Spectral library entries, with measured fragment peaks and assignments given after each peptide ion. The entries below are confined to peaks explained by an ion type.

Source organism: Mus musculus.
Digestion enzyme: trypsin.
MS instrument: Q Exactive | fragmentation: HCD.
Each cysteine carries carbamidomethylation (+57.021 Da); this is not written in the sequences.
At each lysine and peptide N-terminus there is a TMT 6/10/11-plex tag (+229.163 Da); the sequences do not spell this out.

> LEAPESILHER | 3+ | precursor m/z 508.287
102.056 40 immonium E
110.072 330 immonium H
173.129 154 int. SI-CO
175.119 563 y1
199.108 113 int. PE-CO
201.124 206 int. SI
221.114 199 y3++
227.103 118 int. PE
230.171 476 intact tag
251.151 188 int. LH
267.109 93 int. HE
277.656 88 y4++
304.161 164 y2
315.260 82 a1
343.254 171 b1
380.193 40 int. LHE
441.221 318 y3
444.303 99 a2
472.297 772 b2
515.341 144 a3
543.335 999 b3
554.305 403 y4
754.419 178 y6
769.429 141 b5
838.454 76 b6-H2O
856.460 128 b6
Estimated confidence: 99%

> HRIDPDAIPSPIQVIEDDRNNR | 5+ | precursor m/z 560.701
112.087 44 immonium R-NH3
157.097 119 int. PS-CO
167.082 134 int. PS-H2O
175.119 94 y1
183.149 217 int. IP-CO
185.092 94 int. PS
211.144 58 int. IP
262.169 57 b2++
280.156 185 y4++
284.124 47 int. PDA
337.670 290 y5++
339.203 72 int. PIQ
376.224 999 b4++
386.178 52 y3-NH3
395.184 48 y6++
403.205 84 y3
482.265 773 b6++
516.247 102 y8++
517.783 591 b7++
542.280 50 y4-NH3
565.781 159 y9++
574.325 474 b8++
620.805 89 y10-H2O++
621.299 222 y10-NH3++
629.811 159 y10++
657.361 260 b10-H2O++
666.368 127 b10++
686.353 74 y11++
734.879 104 y12++
751.441 139 b4
963.522 66 b6
1034.559 101 b7
Estimated confidence: 99%

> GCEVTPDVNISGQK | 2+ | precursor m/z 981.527
201.124 26 int. VT
213.087 66 int. PD
230.171 999 intact tag
287.192 187 b1
359.251 28 y1-NH3
376.276 409 y1
419.228 232 a2
426.200 36 int. PDVN
447.223 211 b2
504.335 87 y2
548.271 333 a3
561.356 251 y3
576.266 936 b3
647.337 204 a4
648.389 413 y4
675.334 474 b4
748.386 129 a5
758.368 36 b5-H2O
761.473 111 y5
776.382 345 b5
875.513 142 y6
972.515 62 prec-H2O++
974.587 164 y7
988.462 260 b7
1087.525 65 b8
1186.667 194 y9
1201.574 66 b9
Estimated confidence: 99%

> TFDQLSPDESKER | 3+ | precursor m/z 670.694
101.071 93 immonium Q
112.087 95 immonium R-NH3
120.081 114 immonium F
158.093 100 y1-NH3
175.119 627 y1
213.087 111 int. PD
230.170 783 intact tag
303.223 140 a1
331.218 272 b1
374.730 207 y4++
430.245 185 y5-H2O++
439.251 627 y5++
478.287 189 b2
545.291 170 y7++
588.807 82 y8++
593.314 999 b3
700.368 74 y10-H2O++
700.868 129 y10-NH3++
709.379 94 y10++
721.372 650 b4
748.454 80 y4
834.458 142 b5
877.495 176 y5
921.489 141 b6
1089.576 198 y7
1133.571 102 b8
1176.602 95 y8
Estimated confidence: 99%

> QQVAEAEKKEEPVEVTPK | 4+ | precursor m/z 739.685
230.170 700 intact tag
237.168 76 y2++
330.234 65 a1
358.229 149 b1
376.276 309 y1
473.329 999 y2
486.288 148 b2
557.364 49 a3
574.377 171 y3
585.355 89 b3
610.363 113 b10+++
653.377 294 b11+++
656.396 54 b4
673.444 99 y4
685.727 65 b12+++
686.063 113 b12+++ iso1
718.749 83 b13+++
761.764 166 b14+++
785.437 84 b5
794.786 53 b15+++
795.120 84 b15+++ iso1
802.488 85 y5
979.560 70 b11++
985.508 49 b7
998.613 96 y7
1142.145 56 b14++
Estimated confidence: 99%